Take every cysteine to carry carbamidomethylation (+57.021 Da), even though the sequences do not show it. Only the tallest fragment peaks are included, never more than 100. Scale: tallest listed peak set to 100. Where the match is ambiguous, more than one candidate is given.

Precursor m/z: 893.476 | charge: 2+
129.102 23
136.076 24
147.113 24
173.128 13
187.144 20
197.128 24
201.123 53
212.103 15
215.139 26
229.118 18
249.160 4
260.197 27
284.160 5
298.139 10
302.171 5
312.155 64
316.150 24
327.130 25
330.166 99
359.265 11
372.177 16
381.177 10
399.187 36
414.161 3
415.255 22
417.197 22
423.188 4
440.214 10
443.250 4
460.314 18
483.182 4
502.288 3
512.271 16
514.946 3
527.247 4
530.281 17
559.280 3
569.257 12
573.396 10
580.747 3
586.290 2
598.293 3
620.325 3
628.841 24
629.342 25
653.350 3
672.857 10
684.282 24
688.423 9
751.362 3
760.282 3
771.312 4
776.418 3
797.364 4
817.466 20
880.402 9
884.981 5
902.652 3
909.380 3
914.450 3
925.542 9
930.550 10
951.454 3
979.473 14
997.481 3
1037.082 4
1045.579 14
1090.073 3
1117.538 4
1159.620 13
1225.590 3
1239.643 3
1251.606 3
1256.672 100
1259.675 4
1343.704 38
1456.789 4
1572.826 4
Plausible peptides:
  LTDLSPNDIEDITVLK (prob. 0.99)
Chemical formula: C78H132N18O29 | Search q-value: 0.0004 | Precursor neutral mass: 1784.937 Da | Order not fixed by the main ion series: L1-T2
Explained peaks: 1256.672 [y11], 330.166 [b3], 312.155 [b3-H2O], 201.123 [int(LS)], 1343.704 [y12], 260.197 [y2], 215.139 [b2], 327.130 [int(PND)], 629.342 [y11++ M+1], 197.128 [b2-H2O], 316.150 [int(DLS)], 147.113 [y1], 684.282 [int(PNDIED)], 628.841 [y11++], 129.102 [y1-H2O], 417.197 [int(TDLS)], 415.255 [a4], 817.466 [y7], 187.144 [a2], 229.118 [int(DL)], 460.314 [y4], 530.281 [b5], 512.271 [b5-H2O], 212.103 [int(PN)], 1045.579 [y9], 1159.620 [y10], 173.128 [int(LS-CO)], 569.257 [int(PNDIE)], 359.265 [y3], 930.550 [y8], 440.214 [int(PNDI)], 298.139 [int(DLS-H2O)], 573.396 [y5], 688.423 [y6], 302.171 [a3], 443.250 [b4], 1456.789 [y13], 502.288 [a5], 414.161 [int(SPND)], 620.325 [y11-NH3++], 1239.643 [y11-NH3]

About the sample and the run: Digestion of the proteins employed trypsin. Data were collected on Q Exactive HF.